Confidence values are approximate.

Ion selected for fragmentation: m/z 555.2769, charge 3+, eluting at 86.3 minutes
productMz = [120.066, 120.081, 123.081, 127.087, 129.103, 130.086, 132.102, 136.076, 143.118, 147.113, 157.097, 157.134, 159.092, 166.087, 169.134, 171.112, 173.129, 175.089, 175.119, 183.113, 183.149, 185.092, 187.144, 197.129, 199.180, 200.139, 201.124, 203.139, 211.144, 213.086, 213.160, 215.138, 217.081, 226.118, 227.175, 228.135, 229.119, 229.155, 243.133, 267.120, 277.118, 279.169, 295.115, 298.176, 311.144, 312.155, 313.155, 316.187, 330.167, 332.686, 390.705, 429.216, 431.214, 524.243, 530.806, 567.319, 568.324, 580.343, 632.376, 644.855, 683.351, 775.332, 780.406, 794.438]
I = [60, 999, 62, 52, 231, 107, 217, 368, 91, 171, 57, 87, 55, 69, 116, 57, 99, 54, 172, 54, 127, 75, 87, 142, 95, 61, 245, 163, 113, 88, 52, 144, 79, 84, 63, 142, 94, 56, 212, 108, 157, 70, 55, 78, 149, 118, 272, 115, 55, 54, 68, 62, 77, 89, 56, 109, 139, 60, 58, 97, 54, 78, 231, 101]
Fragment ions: 175.119 (y(1) +R), 568.324 (y(4) +FVF), 683.351 (y(5) +D), 780.406 (y(6) +P), 390.705 (y(6)++), 185.092 (b(2) +SP), 298.176 (b(3) +L), 429.216 (b(4) +M), 157.097 (a(2)), 120.081 (Imm-F)
Top hit: SPLMPQTEPDFVFR 99%
Chemical formula: C76H114N18O22S
Theoretical neutral mass: 1662.8076 Da
Intensity explained: 25%
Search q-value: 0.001
Taxon: Giardia intestinalis
Residues the ladder does not order: S1-P2, P5-E8, F11-F13

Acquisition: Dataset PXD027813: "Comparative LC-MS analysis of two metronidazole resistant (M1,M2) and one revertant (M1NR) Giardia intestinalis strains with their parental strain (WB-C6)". Organism: Giardia lamblia ATCC 50803. Sample details: material: trophozoite cells; medium: TYI-S-33; strain: WB-C6; genotype: parental, metronidazole sensitive. Protein digestion was performed with trypsin. Tandem mass spectra were obtained on Q Exactive Plus by means of HCD fragmentation.